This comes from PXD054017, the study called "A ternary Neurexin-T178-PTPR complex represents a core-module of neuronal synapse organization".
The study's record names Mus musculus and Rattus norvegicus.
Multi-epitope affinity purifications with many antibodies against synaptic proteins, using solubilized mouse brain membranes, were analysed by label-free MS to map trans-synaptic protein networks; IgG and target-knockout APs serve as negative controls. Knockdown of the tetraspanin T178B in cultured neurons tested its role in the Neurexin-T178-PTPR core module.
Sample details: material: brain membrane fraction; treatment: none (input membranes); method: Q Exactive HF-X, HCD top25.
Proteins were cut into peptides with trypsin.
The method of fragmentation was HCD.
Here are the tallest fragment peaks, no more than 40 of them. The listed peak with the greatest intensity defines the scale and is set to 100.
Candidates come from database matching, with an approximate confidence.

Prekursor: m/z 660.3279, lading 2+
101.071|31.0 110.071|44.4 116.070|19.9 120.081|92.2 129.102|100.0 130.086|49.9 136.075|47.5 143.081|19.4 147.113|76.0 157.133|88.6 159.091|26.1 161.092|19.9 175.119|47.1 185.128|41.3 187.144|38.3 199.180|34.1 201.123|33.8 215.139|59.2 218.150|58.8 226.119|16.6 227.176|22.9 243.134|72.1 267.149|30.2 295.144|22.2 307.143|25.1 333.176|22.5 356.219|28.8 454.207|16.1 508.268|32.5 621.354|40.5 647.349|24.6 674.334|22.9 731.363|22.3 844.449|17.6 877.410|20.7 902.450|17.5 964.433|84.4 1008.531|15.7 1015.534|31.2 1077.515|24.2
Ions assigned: 147.113 y1 +K, 218.150 y2 +A, 333.176 y3 +D, 647.349 y5 +WK, 877.410 y7 +DD, 964.433 y8 +S, 1077.515 y9 +L, 243.134 b2 +(+27.99)-TI, 356.219 b3 +L, 129.102 y1-H2O, 130.086 y1-NH3, 201.123 y2-NH3, 215.139 a2, 159.091 imm(W)
Interpretation: (+27.99)-TILSDDWKDAK (likely); else T(+27.99)ILSDDWKDAK (long shot)
The fragments leave the site open.